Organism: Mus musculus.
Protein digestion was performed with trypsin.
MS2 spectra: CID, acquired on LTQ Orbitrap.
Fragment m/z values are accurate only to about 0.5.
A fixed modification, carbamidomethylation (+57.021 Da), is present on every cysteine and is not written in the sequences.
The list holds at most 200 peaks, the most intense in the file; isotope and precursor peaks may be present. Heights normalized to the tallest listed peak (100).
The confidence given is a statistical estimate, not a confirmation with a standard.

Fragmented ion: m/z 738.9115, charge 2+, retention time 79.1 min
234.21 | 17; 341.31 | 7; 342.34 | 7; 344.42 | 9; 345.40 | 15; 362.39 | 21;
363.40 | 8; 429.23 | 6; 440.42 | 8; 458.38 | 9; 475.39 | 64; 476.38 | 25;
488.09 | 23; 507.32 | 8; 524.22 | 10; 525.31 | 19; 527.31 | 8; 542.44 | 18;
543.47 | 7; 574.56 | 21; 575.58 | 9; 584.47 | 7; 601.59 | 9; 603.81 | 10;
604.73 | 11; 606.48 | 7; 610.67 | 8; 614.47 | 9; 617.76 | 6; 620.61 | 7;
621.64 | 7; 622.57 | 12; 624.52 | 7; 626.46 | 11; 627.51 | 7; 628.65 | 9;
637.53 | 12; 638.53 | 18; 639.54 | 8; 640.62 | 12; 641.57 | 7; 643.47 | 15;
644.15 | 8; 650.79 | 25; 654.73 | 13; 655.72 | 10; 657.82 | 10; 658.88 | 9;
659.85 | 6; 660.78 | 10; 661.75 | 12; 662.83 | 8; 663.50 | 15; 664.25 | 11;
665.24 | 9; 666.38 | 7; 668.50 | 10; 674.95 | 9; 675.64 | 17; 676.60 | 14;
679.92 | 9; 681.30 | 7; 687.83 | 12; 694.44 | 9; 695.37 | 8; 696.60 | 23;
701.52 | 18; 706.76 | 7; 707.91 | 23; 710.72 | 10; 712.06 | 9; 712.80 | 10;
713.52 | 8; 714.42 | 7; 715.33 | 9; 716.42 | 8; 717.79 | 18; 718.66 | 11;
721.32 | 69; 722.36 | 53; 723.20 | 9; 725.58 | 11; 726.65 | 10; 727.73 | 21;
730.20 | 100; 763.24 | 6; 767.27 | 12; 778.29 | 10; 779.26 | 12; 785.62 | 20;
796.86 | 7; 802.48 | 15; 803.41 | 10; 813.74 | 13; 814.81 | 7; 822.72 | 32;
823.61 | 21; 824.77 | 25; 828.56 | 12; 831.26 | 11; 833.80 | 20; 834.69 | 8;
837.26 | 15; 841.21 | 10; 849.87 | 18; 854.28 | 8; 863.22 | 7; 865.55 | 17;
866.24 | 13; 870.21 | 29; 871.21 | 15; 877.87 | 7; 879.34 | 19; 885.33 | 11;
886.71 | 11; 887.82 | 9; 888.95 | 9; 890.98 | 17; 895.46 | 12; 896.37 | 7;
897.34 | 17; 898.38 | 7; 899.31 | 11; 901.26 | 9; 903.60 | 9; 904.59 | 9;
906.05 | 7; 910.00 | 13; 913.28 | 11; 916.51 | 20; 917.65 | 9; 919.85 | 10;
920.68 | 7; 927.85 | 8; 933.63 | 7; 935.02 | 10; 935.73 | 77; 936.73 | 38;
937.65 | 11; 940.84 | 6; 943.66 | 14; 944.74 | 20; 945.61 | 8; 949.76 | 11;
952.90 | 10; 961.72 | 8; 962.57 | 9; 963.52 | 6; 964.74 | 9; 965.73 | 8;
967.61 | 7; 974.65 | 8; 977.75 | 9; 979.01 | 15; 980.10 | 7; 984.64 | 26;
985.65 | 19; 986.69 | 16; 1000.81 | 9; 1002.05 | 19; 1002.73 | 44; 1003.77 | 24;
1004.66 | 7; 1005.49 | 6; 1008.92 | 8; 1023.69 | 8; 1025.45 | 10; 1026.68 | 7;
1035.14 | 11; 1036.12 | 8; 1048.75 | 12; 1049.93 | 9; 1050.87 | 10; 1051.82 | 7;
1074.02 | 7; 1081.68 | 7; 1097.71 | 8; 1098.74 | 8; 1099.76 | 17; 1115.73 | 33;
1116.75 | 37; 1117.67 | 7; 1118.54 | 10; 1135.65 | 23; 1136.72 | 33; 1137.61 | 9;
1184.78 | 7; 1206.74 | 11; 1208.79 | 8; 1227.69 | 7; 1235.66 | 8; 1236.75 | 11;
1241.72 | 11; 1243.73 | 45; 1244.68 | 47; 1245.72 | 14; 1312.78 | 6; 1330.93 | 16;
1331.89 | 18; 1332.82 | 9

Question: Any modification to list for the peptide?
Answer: Yes, report oxidation on M8.

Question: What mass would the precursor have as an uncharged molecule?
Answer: The expression (m/z − 1.00728) × 2 evaluates to 1475.808 Da.

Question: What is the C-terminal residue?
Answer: Lysine, written K.

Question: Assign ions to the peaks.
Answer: 234.21 -> y2, 342.34 -> b4, 362.39 -> y3, 429.23 -> b5, 475.39 -> y4, 476.38 -> y4 M+1, 542.44 -> b6, 543.47 -> b6 M+1, 574.56 -> y5, 575.58 -> y5 M+1, 637.53 -> b7-H2O, 638.53 -> b7-NH3, 639.54 -> b7-NH3 M+1, 675.64 -> y6, 730.20 -> precursor-H2O^2+, 802.48 -> b8, 803.41 -> b8 M+1, 822.72 -> y7, 823.61 -> y7 M+1, 903.60 -> b9, 935.73 -> y8, 936.73 -> y8 M+1, 984.64 -> b10-H2O, 1002.73 -> b10, 1003.77 -> b10 M+1, 1048.75 -> y9, 1049.93 -> y9 M+1, 1097.71 -> b11-H2O, 1115.73 -> b11, 1135.65 -> y10, 1206.74 -> y11, 1243.73 -> b12, 1312.78 -> b13-H2O, 1330.93 -> b13

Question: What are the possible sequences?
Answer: GNVASLIM[+15.9949]TVLQSK (confidence 99%)

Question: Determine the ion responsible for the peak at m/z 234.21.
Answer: What appears at m/z 234.21 is y2, namely the last 2 residues (SK), charge 1+.